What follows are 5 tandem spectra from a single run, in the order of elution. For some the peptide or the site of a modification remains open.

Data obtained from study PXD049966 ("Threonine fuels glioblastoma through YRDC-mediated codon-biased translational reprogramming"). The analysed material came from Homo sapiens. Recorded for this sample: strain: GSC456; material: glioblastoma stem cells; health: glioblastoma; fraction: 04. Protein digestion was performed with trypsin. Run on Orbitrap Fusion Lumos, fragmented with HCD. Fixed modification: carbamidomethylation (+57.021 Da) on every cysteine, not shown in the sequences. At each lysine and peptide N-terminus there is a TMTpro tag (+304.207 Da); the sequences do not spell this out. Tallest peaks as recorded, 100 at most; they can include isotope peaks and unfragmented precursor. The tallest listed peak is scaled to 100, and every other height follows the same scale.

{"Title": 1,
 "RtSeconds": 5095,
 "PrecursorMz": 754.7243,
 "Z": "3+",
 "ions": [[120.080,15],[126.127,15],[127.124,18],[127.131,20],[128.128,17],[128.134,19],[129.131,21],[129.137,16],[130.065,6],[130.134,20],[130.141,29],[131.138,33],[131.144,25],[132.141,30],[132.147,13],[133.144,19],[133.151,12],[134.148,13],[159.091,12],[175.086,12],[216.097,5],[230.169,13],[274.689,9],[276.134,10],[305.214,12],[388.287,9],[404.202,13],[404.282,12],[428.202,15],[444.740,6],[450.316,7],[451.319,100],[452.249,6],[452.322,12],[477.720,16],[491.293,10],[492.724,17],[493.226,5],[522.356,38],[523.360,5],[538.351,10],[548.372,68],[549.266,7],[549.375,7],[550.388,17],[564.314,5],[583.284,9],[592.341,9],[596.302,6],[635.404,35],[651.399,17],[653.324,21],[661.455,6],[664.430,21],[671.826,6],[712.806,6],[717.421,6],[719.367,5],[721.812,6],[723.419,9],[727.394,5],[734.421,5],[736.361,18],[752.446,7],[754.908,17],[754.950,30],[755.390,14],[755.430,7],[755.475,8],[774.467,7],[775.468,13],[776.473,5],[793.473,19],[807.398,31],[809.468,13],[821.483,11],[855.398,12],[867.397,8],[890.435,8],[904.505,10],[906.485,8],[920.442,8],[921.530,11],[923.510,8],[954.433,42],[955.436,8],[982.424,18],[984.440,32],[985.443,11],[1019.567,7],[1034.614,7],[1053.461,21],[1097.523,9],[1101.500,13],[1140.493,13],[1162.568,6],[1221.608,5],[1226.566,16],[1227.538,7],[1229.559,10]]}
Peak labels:
- reporter, 126.127
- reporter, 127.124
- reporter, 127.131
- reporter, 128.128
- reporter, 128.134
- reporter, 129.131
- reporter, 129.137
- reporter, 130.134
- reporter, 130.141
- reporter, 131.138
- reporter, 131.144
- reporter, 132.141
- reporter, 132.147
- reporter, 133.144
- reporter, 133.151
- reporter, 134.148
- immonium W, 159.091
- tag ion, 305.214
- y1, 451.319
- b1, 452.249
- y1 13C, 452.322
- y2, 522.356
- y2 13C, 523.360
- b3, 596.302
- y3, 651.399
- b4, 653.324
- y4, 752.446
- y5, 809.468
- b5, 855.398
- y6-NH3, 906.485
- b6-CH4SO, 920.442
- y6, 923.510
- b6, 984.440
- b6 13C, 985.443
- y7-NH3, 1019.567
- b7, 1097.523
- b8-CH4SO, 1162.568
- b8, 1226.566
Putative peptide: M(ox)SGGW(ox)ELELNGTEAK
Estimated probability: 90%
Backbone bonds with an ion: 13 of 14

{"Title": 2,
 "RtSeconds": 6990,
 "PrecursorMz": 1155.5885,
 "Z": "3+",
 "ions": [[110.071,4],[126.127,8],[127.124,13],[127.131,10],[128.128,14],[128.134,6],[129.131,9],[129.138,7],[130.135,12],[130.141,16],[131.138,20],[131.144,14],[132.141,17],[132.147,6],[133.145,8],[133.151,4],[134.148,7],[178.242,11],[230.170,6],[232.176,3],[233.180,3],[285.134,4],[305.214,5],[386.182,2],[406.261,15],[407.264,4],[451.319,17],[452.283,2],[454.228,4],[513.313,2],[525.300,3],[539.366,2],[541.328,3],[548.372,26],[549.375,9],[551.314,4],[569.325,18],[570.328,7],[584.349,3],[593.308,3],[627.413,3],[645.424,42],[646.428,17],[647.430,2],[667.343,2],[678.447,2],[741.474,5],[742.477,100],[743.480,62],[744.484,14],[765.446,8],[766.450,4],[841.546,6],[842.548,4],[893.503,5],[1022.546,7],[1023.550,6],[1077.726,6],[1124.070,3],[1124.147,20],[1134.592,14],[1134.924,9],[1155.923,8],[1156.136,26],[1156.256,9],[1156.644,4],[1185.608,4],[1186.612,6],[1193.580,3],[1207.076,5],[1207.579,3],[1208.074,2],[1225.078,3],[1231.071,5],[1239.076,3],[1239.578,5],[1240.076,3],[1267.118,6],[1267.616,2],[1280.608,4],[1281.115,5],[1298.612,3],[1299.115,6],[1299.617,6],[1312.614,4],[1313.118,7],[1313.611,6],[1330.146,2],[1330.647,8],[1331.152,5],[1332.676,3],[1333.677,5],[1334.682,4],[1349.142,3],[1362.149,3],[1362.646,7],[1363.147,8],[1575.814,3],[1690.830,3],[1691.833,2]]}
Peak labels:
- immonium H, 110.071
- reporter, 126.127
- reporter, 127.124
- reporter, 127.131
- reporter, 128.128
- reporter, 128.134
- reporter, 129.131
- reporter, 129.138
- reporter, 130.135
- reporter, 130.141
- reporter, 131.138
- reporter, 131.144
- reporter, 132.141
- reporter, 132.147
- reporter, 133.145
- reporter, 133.151
- reporter, 134.148
- internal HF, 285.134
- tag ion, 305.214
- internal THF, 386.182
- b1, 406.261
- b1 13C, 407.264
- y1, 451.319
- internal PVQE, 454.228
- a2, 541.328
- y2, 548.372
- y2 13C, 549.375
- b2-H2O, 551.314
- b2, 569.325
- b2 13C, 570.328
- y3-H2O, 627.413
- y3, 645.424
- y3 13C, 646.428
- y3 13C2, 647.430
- y4, 742.477
- y4 13C, 743.480
- y4 13C2, 744.484
- b4, 765.446
- b4 13C, 766.450
- y5, 841.546
- y5 13C, 842.548
- b5, 893.503
- b6, 1022.546
- b6 13C, 1023.550
- b7, 1185.608
- b7 13C, 1186.612
- b8, 1332.676
- b8 13C, 1333.677
- b8 13C2, 1334.682
Putative peptide: TYPVQEYFLEDCIQM(ox)THFVPPPK at M+1
Estimated probability: 45%
Close rivals: TYPVQEYFLEDCIQ(deam)M(ox)THFVPPPK [35%]
Either deamidation, or the instrument picked a heavier isotope.

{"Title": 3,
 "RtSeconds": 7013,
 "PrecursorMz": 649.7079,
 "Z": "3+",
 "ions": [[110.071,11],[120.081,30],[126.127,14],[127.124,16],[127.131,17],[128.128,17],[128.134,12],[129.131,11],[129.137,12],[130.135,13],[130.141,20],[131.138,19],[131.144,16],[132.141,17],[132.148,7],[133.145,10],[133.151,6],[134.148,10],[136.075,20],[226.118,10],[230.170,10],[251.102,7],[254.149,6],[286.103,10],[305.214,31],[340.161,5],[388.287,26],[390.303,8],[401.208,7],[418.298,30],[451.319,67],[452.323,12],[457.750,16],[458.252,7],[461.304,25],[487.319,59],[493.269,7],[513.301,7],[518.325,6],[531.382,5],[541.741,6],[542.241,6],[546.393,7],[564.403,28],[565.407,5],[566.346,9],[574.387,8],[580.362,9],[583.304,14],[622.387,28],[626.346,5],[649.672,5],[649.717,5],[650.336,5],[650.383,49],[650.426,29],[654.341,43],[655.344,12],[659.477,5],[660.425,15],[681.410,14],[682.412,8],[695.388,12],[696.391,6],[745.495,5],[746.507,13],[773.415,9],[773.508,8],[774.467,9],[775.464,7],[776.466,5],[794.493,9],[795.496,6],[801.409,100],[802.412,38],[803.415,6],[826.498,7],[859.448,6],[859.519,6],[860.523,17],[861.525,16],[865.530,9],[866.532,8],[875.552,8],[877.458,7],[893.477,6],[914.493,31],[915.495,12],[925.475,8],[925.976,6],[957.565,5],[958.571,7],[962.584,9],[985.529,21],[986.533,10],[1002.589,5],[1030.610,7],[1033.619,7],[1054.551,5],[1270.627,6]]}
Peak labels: no assignments
Putative peptide: not identified

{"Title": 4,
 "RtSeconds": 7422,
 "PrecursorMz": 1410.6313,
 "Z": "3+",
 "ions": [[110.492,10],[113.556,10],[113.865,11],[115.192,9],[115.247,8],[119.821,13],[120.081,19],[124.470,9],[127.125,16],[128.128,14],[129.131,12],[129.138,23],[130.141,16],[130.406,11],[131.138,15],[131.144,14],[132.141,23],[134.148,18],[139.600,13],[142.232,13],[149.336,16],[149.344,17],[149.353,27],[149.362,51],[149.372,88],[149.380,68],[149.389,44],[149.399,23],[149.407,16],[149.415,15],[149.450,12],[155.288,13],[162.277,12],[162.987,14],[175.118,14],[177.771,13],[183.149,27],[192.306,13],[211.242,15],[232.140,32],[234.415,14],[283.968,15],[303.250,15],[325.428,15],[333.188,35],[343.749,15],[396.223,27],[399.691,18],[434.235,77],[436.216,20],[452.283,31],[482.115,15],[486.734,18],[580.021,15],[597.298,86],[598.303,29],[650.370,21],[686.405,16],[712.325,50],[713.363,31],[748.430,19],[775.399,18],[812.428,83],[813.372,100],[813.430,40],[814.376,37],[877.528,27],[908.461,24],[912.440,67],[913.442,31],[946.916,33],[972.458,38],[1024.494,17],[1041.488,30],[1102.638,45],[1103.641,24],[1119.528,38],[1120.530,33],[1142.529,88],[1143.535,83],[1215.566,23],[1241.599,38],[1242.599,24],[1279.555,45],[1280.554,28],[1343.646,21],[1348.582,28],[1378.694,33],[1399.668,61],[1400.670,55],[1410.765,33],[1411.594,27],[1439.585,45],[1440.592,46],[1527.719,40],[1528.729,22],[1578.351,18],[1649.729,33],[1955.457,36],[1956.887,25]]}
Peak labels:
- immonium F, 120.081
- reporter, 127.125
- reporter, 128.128
- reporter, 129.131
- reporter, 129.138
- reporter, 130.141
- reporter, 131.138
- reporter, 131.144
- reporter, 132.141
- reporter, 134.148
- y1, 175.118
- y2, 232.140
- y3, 333.188
- internal PIGQ, 396.223
- y4, 434.235
- b1, 452.283
- y5, 597.298
- y5 13C, 598.303
- y6, 712.325
- b3, 713.363
- b4-CH4SO, 748.430
- b4, 812.428
- y7, 813.372
- b4 13C, 813.430
- y7 13C, 814.376
- b5-CH4SO, 908.461
- y8, 912.440
- y8 13C, 913.442
- b5, 972.458
- y9, 1041.488
- b6, 1119.528
- b6 13C, 1120.530
- y10, 1142.529
- y10 13C, 1143.535
- b7-CH4SO, 1215.566
- y11, 1241.599
- y11 13C, 1242.599
- b7, 1279.555
- b7 13C, 1280.554
- y13, 1399.668
- y13 13C, 1400.670
- a8, 1411.594
- b8, 1439.585
- b8 13C, 1440.592
- y15, 1527.719
- y15 13C, 1528.729
- b10, 1649.729
Putative peptide: FM(ox)NVCFCCPIGQGYGLTESCGAGTVTEVTDYTTGR at M+1
Estimated probability: 98%
Backbone bonds with an ion: 21 of 34

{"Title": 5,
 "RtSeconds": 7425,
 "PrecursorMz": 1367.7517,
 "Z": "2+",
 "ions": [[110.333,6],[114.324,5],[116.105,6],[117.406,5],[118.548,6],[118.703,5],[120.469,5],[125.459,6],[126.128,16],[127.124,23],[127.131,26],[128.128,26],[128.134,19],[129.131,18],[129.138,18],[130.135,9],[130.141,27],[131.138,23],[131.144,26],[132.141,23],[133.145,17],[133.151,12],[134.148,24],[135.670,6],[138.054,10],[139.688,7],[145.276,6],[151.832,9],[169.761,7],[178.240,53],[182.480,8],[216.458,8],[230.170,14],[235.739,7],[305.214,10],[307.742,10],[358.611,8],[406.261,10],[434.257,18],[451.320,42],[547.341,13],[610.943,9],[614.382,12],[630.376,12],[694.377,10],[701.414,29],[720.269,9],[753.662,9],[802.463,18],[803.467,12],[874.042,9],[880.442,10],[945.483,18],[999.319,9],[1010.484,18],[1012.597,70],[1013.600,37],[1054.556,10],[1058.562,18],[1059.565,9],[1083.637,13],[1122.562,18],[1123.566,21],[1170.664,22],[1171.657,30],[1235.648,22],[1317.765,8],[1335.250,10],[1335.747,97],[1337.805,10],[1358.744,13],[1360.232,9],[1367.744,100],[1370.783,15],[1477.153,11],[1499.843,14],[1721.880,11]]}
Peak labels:
- reporter, 126.128
- reporter, 127.124
- reporter, 127.131
- reporter, 128.128
- reporter, 128.134
- reporter, 129.131
- reporter, 129.138
- reporter, 130.135
- reporter, 130.141
- reporter, 131.138
- reporter, 131.144
- reporter, 132.141
- reporter, 133.145
- reporter, 133.151
- reporter, 134.148
- tag ion, 305.214
- a1, 406.261
- b1, 434.257
- y1, 451.320
- b2, 547.341
- y2, 614.382
- b3-CH4SO, 630.376
- b3, 694.377
- y3, 701.414
- y4, 802.463
- y4 13C, 803.467
- b5, 880.442
- b6-CH4SO, 945.483
- y6, 1012.597
- y6 13C, 1013.600
- b7-CH4SO, 1058.562
- b7-CH4SO 13C, 1059.565
- y7, 1083.637
- b7, 1122.562
- b7 13C, 1123.566
- y8, 1170.664
- b8-CH4SO, 1171.657
- b8, 1235.648
- precursor-CH4SO++, 1335.250
- precursor-CH4SO++ 13C, 1335.747
- precursor-NH3++, 1358.744
- y10, 1370.783
- b14, 1721.880
Putative peptide: ELM(ox)GEEILGASLSAPLTSYK at M+1
Estimated probability: 99%
Backbone bonds with an ion: 14 of 19